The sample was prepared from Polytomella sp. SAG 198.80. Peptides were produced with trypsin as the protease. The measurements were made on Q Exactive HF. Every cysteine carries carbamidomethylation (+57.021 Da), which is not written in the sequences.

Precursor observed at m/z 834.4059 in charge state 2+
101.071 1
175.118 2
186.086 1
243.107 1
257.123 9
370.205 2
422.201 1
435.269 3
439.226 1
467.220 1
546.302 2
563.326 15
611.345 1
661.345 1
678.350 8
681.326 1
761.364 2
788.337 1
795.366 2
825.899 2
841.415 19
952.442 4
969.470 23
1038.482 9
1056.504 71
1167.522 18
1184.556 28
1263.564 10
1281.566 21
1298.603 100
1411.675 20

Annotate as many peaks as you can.
y1 +R at 175.118, y3 +FL at 435.269, y4 +Q at 563.326, y5 +D at 678.350, y6 +Y at 841.415, y7 +Q at 969.470, y8 +S at 1056.504, y9 +Q at 1184.556, y10 +N at 1298.603, y11 +I at 1411.675, b3 +AGQ at 257.123, b4 +I at 370.205, y4-NH3 at 546.302, y7-NH3 at 952.442, y10-NH3 at 1281.566, y12-H2O(2+) at 761.364, b5-NH3 at 467.220, b7-H2O at 681.326, a2 at 101.071, parent-NH3(2+) at 825.899, GQ internal at 186.086, NQ internal at 243.107

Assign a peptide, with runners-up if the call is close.
  AGQINQSQYDQFLR: 0.99

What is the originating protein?
5-methyltetrahydropteroyltriglutamate--homocysteine S-methyltransferase (PPAR00522_LOCUS6265, A0A7S0UVU7, Polytomella parva), residues 483 to 496; number of other genes with the same peptide: 1.

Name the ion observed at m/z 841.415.
m/z 841.415: y6, the last 6 residues (YDQFLR), charge 1+.

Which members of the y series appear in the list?
y1, y3, y4, y5, y6, y7, y8, y9, y10 and y11.

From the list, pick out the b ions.
b3 and b4.